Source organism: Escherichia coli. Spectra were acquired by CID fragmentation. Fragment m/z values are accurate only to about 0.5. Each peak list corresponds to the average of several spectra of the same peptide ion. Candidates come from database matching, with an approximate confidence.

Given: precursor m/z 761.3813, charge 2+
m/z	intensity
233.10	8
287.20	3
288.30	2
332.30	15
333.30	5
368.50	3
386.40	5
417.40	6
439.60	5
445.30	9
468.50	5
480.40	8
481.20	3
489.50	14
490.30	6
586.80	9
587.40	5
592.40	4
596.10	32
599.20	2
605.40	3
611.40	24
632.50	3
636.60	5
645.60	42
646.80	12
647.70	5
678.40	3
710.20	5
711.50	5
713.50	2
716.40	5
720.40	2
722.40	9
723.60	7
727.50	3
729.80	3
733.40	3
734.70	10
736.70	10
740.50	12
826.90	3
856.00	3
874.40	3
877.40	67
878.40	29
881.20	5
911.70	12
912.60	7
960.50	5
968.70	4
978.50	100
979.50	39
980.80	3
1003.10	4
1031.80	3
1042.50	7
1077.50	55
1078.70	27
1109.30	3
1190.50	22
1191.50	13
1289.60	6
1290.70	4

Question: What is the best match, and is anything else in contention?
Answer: TMVIVTHEMSFAR, probability 99%

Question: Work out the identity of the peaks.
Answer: 233.10 = b2, 332.30 = b3, 417.40 = a4, 445.30 = b4, 480.40 = y4, 481.20 = y4 13C, 586.80 = y10-18^2, 596.10 = y10^2, 611.40 = y5, 645.60 = y11^2 or b6, 722.40 = y6-18, 740.50 = y6, 877.40 = y7, 878.40 = y7 13C, 911.70 = b8, 912.60 = b8 13C, 960.50 = y8-18, 978.50 = y8, 979.50 = y8 13C, 1042.50 = b9, 1077.50 = y9, 1078.70 = y9 13C, 1190.50 = y10, 1191.50 = y10 13C, 1289.60 = y11, 1290.70 = y11 13C

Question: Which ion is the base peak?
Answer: The peak at m/z 978.50 is the ion y8, which here means the last 8 residues (THEMSFAR), charge 1+.

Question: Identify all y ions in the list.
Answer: y4, y5, y6, y7, y8, y9, y10 and y11.